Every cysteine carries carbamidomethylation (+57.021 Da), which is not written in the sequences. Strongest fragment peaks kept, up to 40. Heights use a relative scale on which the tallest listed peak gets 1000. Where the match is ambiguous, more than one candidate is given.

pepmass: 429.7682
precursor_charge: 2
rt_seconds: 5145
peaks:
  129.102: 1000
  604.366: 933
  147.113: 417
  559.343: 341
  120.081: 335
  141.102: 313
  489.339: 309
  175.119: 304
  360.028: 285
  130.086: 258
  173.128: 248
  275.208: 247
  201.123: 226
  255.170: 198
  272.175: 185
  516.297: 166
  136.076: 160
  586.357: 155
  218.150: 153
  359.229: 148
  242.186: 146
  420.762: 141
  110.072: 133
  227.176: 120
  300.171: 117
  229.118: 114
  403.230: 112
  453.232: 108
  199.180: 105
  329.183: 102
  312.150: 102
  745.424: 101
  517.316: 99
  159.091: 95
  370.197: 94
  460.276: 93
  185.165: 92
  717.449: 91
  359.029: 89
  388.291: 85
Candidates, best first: {"[Formyl]-LLDTLKK": "moderate, 80%"}
Annotation:
ion	m/z
y1+	147.113
y2+	275.208
y3+	388.291
y4+	489.339
y5+	604.366
y6+	717.449
y6++	359.229
b2+	255.170
b3+	370.197
y1-H2O+	129.102
y1-NH3+	130.086
y5-H2O+	586.357
b4-H2O+	453.232
a2+	227.176
parent-H2O++	420.762

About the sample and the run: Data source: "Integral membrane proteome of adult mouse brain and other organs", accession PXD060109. Species sampled: Mus musculus. The sample: genotype: wild type; material: forebrain; extract: integral membrane fraction (carbonate-extracted); time: adult. Enzyme used for proteolysis: trypsin.